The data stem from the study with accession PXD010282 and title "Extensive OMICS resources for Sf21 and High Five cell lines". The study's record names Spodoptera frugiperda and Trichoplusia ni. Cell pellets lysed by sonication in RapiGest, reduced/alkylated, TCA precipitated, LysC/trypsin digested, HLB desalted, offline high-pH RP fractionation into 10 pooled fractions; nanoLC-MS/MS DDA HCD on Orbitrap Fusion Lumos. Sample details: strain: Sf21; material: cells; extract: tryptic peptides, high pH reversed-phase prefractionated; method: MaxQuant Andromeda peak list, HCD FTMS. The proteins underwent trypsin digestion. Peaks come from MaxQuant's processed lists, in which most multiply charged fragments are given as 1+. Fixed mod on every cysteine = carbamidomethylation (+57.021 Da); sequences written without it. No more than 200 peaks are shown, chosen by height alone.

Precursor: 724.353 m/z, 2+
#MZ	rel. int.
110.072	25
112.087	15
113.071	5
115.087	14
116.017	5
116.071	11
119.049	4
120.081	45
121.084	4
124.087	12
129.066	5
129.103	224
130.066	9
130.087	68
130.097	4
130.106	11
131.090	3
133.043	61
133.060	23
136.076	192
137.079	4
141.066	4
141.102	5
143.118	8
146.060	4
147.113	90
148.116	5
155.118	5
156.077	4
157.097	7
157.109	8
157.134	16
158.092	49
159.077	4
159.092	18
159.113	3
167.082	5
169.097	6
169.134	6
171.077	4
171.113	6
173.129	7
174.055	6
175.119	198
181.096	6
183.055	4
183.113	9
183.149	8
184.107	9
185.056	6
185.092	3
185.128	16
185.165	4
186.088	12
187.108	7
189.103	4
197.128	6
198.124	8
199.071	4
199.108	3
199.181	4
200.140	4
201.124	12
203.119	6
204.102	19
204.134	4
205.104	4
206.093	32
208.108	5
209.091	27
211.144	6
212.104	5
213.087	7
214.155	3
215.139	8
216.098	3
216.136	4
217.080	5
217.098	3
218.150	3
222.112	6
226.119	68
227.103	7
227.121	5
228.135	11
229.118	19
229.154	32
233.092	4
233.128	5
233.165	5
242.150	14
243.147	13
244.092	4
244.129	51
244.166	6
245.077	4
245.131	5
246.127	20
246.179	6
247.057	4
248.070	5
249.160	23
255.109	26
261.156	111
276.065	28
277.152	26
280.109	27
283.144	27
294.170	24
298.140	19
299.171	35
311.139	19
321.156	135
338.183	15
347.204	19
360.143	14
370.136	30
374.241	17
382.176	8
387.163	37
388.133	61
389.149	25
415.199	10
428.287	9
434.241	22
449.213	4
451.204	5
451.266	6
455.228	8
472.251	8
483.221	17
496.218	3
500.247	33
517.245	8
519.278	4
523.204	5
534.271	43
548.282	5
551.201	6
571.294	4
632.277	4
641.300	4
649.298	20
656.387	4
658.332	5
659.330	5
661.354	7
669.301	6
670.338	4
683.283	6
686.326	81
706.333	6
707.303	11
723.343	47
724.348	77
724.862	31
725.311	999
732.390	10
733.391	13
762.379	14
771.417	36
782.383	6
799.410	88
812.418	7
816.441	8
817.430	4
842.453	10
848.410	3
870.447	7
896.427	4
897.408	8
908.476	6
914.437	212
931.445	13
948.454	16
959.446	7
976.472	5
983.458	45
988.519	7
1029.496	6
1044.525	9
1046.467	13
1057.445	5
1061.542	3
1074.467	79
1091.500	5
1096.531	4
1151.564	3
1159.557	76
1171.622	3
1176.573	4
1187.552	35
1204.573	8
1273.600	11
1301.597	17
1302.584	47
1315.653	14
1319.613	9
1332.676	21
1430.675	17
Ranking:
1) DRDIWLDCLNK [firm]
Calculated mass: 1446.6925 Da | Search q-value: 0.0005 | Order not fixed by the main ion series: none
What each peak is: 112.087 = immonium R-17; 129.103 = y1-18; 130.087 = y1-17; 131.090 = y1-17 isotope; 133.043 = immonium C(cam); 147.113 = y1; 148.116 = y1 isotope; 159.092 = immonium W; 243.147 = y2-18; 244.129 = y2-17; 245.131 = y2-17 isotope; 255.109 = b2-17; 261.156 = y2; 370.136 = b3-17; 374.241 = y3; 387.163 = b3; 389.149 = internal-LDC; 415.199 = internal-DIW; 449.213 = b7-17^2+; 472.251 = a4; 483.221 = b4-17; 500.247 = b4; 517.245 = y4-17; 534.271 = y4; 632.277 = y5-17; 649.298 = y5; 658.332 = y10-17^2+; 669.301 = b5-17; 686.326 = b5; 762.379 = y6; 771.417 = a6; 782.383 = b6-17; 799.410 = b6; 896.427 = b7-18; 897.408 = b7-17; 914.437 = b7; 948.454 = y7; 1044.525 = y8-17; 1046.467 = a8; 1057.445 = b8-17; 1061.542 = y8; 1074.467 = b8; 1159.557 = a9; 1176.573 = y9; 1187.552 = b9; 1273.600 = a10; 1301.597 = b10; 1315.653 = y10-17; 1332.676 = y10